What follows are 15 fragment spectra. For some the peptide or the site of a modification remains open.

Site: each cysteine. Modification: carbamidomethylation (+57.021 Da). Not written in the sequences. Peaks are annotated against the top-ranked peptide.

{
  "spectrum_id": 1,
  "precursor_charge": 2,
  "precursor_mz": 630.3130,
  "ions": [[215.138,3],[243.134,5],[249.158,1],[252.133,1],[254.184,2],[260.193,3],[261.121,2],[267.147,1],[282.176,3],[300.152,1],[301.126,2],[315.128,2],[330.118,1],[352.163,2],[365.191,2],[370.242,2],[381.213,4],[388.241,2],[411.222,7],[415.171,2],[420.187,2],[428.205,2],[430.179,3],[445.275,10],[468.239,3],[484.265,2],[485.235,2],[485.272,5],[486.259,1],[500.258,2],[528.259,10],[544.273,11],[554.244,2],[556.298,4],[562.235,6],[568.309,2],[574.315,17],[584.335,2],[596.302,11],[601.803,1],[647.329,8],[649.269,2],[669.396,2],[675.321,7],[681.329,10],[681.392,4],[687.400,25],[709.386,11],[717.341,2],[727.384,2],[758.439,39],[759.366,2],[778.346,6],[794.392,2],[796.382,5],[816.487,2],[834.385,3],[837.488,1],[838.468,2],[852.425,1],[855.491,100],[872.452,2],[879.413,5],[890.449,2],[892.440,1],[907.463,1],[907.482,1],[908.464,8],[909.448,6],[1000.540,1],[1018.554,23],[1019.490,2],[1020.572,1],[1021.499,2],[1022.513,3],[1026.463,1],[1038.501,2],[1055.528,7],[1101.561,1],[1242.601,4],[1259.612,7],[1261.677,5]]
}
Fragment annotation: y3+ = 381.213, y4+ = 544.273, y5+ = 681.329, y7+ = 908.464, y8+ = 1055.528, y8++ = 528.259, y9++ = 601.803, b3+ = 352.163, b7+ = 879.413, y6-NH3+ = 778.346, y7-H2O+ = 890.449, y8-NH3+ = 1038.501, parent+ = 1259.612
Candidate peptides:
* GFFLNHYFSK (probable, 90%)

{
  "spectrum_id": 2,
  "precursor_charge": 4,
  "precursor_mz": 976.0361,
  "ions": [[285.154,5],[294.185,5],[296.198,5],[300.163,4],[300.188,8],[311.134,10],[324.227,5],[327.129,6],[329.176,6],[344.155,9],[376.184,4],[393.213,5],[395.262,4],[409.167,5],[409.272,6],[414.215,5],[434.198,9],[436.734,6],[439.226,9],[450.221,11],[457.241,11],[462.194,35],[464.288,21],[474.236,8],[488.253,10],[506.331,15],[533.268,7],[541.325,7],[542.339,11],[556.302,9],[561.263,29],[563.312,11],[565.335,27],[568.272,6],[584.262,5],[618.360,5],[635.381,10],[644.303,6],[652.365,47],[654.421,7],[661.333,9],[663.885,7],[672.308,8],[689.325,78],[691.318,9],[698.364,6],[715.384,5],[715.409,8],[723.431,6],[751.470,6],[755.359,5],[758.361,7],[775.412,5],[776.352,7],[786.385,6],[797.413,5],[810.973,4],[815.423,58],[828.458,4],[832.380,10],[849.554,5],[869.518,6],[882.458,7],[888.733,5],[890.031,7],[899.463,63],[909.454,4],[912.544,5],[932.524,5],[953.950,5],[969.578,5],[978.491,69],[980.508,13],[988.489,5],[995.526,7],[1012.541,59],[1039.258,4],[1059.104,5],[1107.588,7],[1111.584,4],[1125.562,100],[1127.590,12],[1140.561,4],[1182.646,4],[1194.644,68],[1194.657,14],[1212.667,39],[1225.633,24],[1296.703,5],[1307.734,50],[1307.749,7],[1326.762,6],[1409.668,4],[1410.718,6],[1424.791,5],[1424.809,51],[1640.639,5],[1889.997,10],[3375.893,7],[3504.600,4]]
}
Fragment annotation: y2+ = 294.185, y4+ = 464.288, y5+ = 565.335, y6+ = 652.365, y7+ = 815.423, y8+ = 978.491, y9+ = 1125.562, b4+ = 462.194, b5+ = 561.263, b6+ = 689.325, b7+ = 786.385, b8+ = 899.463, b9+ = 1012.541, b11+ = 1212.667, b13+ = 1424.809, y7-H2O+ = 797.413, y17-H2O+ = 1889.997, b6-NH3+ = 672.308, b9-NH3+ = 995.526, b11-H2O+ = 1194.657, b12-H2O+ = 1307.734, a5+ = 533.268, a6+ = 661.333, internal GIN = 285.154, internal PLL = 324.227, internal SQQ = 344.155, internal QLSQ = 457.241, internal PNYV = 474.236, internal YVQP = 488.253
Candidate peptides:
* SPNYVQPLLISIVLQLSQQLSGINAVFYYSTGIFK (probable, 90%)

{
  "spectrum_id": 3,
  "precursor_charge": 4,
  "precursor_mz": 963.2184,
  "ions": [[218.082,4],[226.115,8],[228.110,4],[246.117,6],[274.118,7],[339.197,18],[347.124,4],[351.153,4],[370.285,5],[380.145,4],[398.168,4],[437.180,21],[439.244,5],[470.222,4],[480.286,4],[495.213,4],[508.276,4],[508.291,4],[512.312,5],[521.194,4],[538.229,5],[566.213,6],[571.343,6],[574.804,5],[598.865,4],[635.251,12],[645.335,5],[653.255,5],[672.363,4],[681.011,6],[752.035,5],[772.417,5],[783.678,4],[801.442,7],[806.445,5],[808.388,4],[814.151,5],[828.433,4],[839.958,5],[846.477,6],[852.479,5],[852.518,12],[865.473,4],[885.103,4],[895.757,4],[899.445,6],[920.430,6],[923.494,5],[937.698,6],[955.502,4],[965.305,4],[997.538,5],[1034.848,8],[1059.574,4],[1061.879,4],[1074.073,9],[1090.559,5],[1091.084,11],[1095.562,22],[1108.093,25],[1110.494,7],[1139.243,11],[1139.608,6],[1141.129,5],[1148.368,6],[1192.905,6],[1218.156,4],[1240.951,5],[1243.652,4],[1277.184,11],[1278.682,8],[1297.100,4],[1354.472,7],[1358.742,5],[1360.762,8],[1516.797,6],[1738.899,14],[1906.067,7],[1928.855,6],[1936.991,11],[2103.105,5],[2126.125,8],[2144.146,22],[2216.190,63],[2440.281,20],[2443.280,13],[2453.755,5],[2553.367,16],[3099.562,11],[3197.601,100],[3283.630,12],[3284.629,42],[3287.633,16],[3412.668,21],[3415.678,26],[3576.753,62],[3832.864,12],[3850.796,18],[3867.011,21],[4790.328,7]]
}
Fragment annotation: y4+ = 508.291, y5+ = 645.335, y9++ = 574.804, y11+ = 1358.742, y26+ = 3197.601, y27+ = 3284.629, y27+++ = 1095.562, y29+ = 3576.753, b2+ = 274.118, b3+ = 437.180, b5+ = 653.255, b29+++ = 1192.905, b5-H2O+ = 635.251, internal YES = 380.145
Candidate peptides:
* SWYESPSFEESLEHIYHQLEPLYLNLHAYVR (probable, 90%)

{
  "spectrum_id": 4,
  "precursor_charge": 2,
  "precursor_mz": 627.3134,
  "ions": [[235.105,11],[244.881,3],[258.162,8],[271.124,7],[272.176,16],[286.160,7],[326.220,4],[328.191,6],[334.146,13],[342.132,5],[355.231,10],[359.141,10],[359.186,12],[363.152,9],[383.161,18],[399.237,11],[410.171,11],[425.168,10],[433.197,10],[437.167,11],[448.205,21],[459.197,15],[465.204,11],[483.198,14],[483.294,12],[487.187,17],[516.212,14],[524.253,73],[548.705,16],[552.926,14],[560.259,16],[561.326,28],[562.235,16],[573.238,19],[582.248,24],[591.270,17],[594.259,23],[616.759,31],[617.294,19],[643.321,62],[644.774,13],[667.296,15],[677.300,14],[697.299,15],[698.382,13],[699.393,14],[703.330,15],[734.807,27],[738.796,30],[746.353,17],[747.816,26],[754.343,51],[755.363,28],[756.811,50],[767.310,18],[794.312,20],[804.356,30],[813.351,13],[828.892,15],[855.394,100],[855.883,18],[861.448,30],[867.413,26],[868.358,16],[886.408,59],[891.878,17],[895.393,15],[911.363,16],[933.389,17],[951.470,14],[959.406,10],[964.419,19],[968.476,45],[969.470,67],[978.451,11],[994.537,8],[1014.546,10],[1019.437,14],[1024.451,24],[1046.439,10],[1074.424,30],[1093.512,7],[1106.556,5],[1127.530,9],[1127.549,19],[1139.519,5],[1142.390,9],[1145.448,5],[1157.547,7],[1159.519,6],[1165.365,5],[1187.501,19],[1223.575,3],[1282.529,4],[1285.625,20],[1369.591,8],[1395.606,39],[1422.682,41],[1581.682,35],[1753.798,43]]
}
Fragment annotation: y4+ = 524.253, y6+ = 754.343, y7+ = 855.394, y8+ = 968.476, b3+ = 399.237, y3-NH3+ = 410.171, a2+ = 258.162
Candidate peptides:
* VWITTEPHDR (probable, 90%)

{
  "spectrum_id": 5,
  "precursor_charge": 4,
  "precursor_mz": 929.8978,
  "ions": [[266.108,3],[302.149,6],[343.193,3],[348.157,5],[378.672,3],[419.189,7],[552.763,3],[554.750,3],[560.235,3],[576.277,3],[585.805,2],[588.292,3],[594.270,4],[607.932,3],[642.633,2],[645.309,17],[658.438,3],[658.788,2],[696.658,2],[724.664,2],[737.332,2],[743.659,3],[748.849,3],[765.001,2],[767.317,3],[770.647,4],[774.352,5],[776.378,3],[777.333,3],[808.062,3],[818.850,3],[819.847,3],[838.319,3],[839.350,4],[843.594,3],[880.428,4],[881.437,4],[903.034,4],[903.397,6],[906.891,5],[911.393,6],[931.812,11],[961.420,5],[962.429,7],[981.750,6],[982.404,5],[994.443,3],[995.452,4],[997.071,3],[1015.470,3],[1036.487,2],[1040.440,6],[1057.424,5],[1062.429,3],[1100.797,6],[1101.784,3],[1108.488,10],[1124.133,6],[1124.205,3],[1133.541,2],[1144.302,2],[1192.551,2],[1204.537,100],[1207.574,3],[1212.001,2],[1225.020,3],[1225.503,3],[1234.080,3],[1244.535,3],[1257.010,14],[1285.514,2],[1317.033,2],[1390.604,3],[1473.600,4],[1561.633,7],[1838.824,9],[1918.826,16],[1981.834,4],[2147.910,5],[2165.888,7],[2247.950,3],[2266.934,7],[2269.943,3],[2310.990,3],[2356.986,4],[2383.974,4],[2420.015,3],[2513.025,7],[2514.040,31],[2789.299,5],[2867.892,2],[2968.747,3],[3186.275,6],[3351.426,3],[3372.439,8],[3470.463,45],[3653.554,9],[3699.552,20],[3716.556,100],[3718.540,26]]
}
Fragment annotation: y4+ = 588.292, y5+ = 645.309, y6+ = 774.352, y7+ = 903.397, y10+ = 1204.537, y12+ = 1390.604, y26+++ = 1062.429, y29+ = 3470.463, b3+ = 348.157, b4+ = 419.189, b17++ = 1040.440, b20+ = 2383.974, b21+ = 2513.025, b21++ = 1257.010, b25+++ = 981.750, y6-H2O++ = 378.672, y10-NH3++ = 594.270, y11-NH3++ = 658.788, y13-NH3++ = 767.317, y28-H2O+ = 3351.426, parent+ = 3716.556, internal PFG = 302.149, internal PFGEE = 560.235
Candidate peptides:
* M[+15.9949]VTALGTHWHPEHFCCVSCGEPFGEEGFHER (probable, 90%)

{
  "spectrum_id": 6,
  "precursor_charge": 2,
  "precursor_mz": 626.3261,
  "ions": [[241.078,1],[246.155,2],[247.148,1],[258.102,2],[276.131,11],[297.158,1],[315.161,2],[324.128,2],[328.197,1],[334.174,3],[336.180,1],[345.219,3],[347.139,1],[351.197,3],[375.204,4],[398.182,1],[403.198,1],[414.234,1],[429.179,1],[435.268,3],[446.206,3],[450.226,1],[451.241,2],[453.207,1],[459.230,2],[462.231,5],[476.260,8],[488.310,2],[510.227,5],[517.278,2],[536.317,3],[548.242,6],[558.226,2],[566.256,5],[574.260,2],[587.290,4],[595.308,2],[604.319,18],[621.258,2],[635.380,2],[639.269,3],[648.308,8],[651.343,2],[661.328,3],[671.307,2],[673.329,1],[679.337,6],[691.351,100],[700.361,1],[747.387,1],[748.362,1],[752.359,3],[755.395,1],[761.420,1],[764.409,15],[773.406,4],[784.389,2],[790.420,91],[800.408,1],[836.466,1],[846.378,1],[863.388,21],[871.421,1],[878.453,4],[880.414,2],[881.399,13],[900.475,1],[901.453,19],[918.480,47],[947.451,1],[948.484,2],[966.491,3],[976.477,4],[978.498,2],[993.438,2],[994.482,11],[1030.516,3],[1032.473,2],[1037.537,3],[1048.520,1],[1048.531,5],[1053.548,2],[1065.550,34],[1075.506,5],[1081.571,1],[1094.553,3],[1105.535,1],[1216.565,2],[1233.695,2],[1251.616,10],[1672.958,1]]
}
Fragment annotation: y2+ = 246.155, y3+ = 345.219, y4+ = 476.260, y5+ = 604.319, y6+ = 691.351, y7+ = 790.420, y8+ = 918.480, y9+ = 1065.550, b3+ = 334.174, b4+ = 462.231, y3-NH3+ = 328.197, y4-NH3+ = 459.230, y5-NH3+ = 587.290, y8-H2O+ = 900.475, y8-NH3+ = 901.453, y9-NH3+ = 1048.520, internal FQ = 276.131, internal VSQM = 446.206
Candidate peptides:
* SVFQVSQMVAR (secure, 99%)

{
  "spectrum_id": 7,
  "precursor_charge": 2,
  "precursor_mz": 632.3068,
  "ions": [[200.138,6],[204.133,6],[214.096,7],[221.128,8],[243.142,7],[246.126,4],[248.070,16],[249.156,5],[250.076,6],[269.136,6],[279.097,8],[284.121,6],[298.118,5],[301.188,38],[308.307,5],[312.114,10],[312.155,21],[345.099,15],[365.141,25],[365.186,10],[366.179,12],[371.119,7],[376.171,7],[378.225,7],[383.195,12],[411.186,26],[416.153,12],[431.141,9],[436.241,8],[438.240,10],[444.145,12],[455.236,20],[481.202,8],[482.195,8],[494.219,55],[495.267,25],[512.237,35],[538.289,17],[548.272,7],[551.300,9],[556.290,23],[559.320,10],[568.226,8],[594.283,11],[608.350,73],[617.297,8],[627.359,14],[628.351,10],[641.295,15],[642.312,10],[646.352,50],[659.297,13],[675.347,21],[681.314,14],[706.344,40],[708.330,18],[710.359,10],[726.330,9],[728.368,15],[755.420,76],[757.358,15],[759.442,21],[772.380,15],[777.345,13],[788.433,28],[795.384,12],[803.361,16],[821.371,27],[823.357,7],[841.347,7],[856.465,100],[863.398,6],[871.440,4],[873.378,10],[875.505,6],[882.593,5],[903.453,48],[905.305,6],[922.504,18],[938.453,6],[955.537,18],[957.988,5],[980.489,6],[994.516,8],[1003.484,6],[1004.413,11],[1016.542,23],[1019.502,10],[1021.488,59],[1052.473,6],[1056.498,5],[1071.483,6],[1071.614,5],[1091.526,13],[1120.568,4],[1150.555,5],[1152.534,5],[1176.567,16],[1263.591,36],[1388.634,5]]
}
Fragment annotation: y4+ = 538.289, y5+ = 675.347, y6+ = 788.433, y7+ = 903.453, y8+ = 1016.542, y9+ = 1176.567, b2+ = 248.070, b6+ = 726.330, b7+ = 841.347, b8+ = 1004.413
Candidate peptides:
* SCLDLHDYLK (probable, 90%)

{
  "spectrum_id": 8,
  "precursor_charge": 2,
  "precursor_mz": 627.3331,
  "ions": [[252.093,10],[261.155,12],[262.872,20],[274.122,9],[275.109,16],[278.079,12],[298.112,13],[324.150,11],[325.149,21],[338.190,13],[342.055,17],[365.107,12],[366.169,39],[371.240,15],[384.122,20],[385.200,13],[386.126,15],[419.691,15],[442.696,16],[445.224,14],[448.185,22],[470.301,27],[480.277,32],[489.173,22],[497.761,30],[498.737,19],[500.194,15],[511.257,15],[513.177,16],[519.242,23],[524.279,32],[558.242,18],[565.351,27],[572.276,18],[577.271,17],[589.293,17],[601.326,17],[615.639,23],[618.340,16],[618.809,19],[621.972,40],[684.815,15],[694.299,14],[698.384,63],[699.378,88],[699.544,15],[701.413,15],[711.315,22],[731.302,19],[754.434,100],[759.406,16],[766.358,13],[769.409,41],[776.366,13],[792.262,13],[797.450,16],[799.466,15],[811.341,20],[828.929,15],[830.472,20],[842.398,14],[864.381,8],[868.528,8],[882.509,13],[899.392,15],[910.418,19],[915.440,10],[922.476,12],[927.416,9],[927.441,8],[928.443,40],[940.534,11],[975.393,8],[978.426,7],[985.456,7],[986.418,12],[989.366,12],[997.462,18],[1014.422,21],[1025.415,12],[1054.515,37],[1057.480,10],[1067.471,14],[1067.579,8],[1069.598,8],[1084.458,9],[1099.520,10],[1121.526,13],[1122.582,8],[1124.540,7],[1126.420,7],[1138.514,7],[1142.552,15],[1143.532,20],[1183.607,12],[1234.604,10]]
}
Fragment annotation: y5+ = 601.326, y6+ = 698.384, y7+ = 769.409, y8+ = 882.509, y11+ = 1067.579, parent-H2O++ = 618.340
Candidate peptides:
* WGAGIAPPVTER (probable, 90%)

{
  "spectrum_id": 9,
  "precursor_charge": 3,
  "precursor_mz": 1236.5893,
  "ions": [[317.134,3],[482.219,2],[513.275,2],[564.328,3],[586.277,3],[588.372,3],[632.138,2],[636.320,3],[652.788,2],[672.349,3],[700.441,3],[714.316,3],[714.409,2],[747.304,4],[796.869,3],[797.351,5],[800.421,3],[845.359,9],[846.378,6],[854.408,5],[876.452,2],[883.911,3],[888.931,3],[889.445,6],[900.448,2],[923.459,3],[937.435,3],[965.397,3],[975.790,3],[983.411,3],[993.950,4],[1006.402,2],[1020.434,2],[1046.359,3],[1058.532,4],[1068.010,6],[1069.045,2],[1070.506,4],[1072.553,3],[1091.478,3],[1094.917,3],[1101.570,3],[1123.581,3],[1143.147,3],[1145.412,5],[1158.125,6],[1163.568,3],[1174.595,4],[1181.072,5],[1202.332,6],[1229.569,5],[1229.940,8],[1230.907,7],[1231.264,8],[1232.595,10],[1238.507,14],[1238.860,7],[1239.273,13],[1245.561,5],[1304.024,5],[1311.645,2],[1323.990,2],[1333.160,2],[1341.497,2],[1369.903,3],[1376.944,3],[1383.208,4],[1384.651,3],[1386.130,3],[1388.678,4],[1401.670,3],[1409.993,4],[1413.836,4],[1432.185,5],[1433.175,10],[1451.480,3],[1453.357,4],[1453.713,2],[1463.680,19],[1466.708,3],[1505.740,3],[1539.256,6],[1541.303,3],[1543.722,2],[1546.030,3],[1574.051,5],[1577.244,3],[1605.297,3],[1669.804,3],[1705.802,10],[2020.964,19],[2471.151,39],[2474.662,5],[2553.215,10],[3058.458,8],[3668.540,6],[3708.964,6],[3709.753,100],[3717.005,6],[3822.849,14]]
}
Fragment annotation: y13+ = 1463.680, y14++ = 796.869, y15+ = 1705.802, y16++ = 888.931, y18+ = 2020.964, y19++ = 1068.010, y25++ = 1388.678, y26++ = 1432.185, y28++ = 1539.256, b7+ = 845.359, b4-H2O+ = 482.219, b15-H2O+ = 1669.804, parent-NH3+++ = 1230.907
Candidate peptides:
* ELEQMDVSSEVNIVNPFALEPTTLDNEDSDTKK (probable, 90%)

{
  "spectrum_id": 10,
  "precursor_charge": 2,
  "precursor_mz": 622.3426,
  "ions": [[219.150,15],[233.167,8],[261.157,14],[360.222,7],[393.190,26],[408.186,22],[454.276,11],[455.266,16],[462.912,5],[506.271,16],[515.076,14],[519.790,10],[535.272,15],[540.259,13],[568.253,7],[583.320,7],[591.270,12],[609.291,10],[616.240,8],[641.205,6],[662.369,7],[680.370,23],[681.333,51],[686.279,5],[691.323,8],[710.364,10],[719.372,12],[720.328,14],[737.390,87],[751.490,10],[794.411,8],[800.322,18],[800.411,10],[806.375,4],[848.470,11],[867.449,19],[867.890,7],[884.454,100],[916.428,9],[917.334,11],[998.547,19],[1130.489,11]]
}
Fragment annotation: y4+ = 454.276, y5+ = 583.320, y6+ = 680.370, y7+ = 737.390, y8+ = 884.454, b3+ = 360.222, y6-H2O+ = 662.369, y7-H2O+ = 719.372, y8-NH3+ = 867.449, a2+ = 219.150, internal FI = 261.157
Candidate peptides:
* VFIFGPEHIGK (secure, 99%)

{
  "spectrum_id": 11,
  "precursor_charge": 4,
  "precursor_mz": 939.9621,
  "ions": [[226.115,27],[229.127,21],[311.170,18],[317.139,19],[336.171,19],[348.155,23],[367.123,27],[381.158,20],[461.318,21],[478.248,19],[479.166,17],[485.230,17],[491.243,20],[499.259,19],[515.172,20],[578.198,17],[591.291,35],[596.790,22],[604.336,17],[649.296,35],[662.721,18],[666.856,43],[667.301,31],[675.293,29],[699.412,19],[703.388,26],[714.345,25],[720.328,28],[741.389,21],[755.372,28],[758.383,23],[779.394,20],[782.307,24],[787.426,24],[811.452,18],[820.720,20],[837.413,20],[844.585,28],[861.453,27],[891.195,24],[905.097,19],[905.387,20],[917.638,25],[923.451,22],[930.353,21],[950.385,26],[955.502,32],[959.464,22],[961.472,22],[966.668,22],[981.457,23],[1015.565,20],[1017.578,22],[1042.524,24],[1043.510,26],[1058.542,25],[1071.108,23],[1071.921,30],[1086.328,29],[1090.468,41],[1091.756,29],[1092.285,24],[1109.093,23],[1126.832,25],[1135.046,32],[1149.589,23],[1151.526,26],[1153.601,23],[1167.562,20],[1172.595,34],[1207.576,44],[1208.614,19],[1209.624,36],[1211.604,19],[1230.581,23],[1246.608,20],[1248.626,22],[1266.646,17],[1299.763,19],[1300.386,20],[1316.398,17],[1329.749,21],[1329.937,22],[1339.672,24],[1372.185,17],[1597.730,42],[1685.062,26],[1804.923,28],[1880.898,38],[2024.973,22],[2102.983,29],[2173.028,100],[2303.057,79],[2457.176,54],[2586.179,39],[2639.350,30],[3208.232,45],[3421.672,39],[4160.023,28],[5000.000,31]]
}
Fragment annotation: y5+ = 491.243, y6+ = 604.336, y7+ = 703.388, y9+ = 955.502, y9++ = 478.248, y13++ = 720.328, y15+ = 1597.730, y20+ = 2173.028, y21++ = 1151.526, y24+ = 2586.179, b8+ = 758.383, b11+ = 959.464, b12+ = 1058.542, b13-H2O+ = 1153.601, b15-NH3+ = 1339.672
Candidate peptides:
* VVALCAGSGGSVLQGVEADLYLTGEMSHHDVLDAASK (probable, 90%)

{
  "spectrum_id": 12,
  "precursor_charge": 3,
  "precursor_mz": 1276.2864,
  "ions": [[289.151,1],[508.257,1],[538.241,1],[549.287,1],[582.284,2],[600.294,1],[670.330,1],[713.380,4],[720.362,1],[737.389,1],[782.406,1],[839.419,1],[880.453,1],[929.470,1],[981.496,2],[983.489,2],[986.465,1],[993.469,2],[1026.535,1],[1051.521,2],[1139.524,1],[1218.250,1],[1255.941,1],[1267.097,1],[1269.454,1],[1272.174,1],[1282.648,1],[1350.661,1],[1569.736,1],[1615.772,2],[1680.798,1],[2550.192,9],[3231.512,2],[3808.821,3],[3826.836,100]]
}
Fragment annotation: y5+ = 549.287, b6+ = 600.294, b7+ = 713.380, b9+ = 929.470, b19++ = 1026.535, b6-H2O+ = 582.284, b8-H2O+ = 782.406, parent+ = 3826.836
Candidate peptides:
* VGSVQELSELSETVLETLHDAM[+15.9949]HETLCPGVTDVSK (uncertain, 55%)
* none of these (uncertain, 45%)

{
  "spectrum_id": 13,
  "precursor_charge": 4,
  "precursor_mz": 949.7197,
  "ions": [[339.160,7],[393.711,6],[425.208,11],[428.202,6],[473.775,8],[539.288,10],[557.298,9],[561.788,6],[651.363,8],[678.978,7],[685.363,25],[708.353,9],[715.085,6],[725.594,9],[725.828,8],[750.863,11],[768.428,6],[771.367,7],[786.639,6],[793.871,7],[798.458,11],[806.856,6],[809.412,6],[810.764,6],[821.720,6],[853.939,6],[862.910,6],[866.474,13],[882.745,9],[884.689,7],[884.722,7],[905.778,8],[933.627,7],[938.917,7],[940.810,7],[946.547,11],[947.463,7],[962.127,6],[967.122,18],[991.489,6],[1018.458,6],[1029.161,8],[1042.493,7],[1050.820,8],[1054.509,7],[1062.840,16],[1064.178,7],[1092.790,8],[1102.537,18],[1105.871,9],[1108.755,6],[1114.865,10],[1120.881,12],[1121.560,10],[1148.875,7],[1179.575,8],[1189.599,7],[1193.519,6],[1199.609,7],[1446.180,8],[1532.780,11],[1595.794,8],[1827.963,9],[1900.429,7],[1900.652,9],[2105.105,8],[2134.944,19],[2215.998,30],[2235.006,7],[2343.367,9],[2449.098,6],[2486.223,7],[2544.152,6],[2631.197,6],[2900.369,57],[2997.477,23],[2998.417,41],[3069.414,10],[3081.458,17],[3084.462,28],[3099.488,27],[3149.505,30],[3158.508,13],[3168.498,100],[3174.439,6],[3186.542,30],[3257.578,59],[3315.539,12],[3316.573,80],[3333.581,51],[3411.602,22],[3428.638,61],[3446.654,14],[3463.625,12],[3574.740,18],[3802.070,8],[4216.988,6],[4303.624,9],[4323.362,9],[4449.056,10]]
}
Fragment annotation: y27+ = 2998.417, b5+ = 557.298, b6+ = 685.363, b7+ = 798.458, b31+ = 3446.654, b5-H2O+ = 539.288, b31-H2O+ = 3428.638
Candidate peptides:
* LFPQAQIQTVPNAGHWVHSDKPQDFMDAVTSFLA (uncertain, 60%)
* none of these (uncertain, 40%)

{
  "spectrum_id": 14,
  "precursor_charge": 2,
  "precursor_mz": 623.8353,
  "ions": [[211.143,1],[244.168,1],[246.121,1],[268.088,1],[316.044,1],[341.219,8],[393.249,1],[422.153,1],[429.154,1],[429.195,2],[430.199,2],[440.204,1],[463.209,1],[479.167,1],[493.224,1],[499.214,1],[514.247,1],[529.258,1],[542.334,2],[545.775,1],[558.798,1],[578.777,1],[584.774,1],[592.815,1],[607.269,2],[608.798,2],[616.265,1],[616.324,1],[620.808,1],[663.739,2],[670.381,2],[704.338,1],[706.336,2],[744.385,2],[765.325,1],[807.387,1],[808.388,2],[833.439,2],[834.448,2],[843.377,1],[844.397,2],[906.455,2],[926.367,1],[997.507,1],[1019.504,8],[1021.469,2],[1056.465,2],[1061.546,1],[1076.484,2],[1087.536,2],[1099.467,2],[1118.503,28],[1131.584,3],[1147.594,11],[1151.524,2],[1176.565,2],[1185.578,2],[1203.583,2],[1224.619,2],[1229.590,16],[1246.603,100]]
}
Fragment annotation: y2+ = 244.168, y3+ = 341.219, y6+ = 670.381, y7+ = 833.439, y9+ = 1019.504, y10+ = 1147.594, b6+ = 706.336, b8+ = 906.455, b2-NH3+ = 211.143, y7+ 13C = 834.448
Candidate peptides:
* VKGEYEVTPPK (probable, 90%)

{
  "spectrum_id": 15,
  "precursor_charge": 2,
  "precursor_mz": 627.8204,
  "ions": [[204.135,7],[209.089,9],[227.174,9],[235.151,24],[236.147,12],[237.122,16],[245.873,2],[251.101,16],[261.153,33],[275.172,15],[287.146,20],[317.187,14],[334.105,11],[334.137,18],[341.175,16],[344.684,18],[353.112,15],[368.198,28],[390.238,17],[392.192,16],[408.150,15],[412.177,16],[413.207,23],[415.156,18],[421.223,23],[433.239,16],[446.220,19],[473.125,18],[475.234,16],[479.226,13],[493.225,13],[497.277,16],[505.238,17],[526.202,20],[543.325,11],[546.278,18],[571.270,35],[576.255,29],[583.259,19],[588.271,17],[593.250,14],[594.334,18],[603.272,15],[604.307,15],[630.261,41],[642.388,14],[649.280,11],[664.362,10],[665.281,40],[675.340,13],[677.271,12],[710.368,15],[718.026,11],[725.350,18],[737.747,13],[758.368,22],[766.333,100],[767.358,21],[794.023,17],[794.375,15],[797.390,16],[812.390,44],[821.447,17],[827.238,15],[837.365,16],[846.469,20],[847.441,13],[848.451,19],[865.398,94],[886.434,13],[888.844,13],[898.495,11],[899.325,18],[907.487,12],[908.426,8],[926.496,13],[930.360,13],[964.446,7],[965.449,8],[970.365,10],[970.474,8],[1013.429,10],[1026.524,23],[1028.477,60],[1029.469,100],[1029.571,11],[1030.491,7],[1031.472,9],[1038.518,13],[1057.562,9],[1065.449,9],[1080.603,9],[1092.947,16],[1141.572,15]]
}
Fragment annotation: y2+ = 261.153, y3+ = 392.192, y4+ = 479.226, y6+ = 665.281, y7+ = 766.333, y8+ = 865.398, y9+ = 1028.477, y10+ = 1141.572, y10++ = 571.270, b2+ = 227.174, b3+ = 390.238, internal YVTE = 493.225
Candidate peptides:
* LIYVTEGSMNK (secure, 99%)

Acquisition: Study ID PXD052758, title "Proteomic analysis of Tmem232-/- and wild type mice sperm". Source species: Mus musculus. Proteins were digested with trypsin. MS instrument: timsTOF Pro. Charge deconvolution was applied to those fragments whose charge was readable.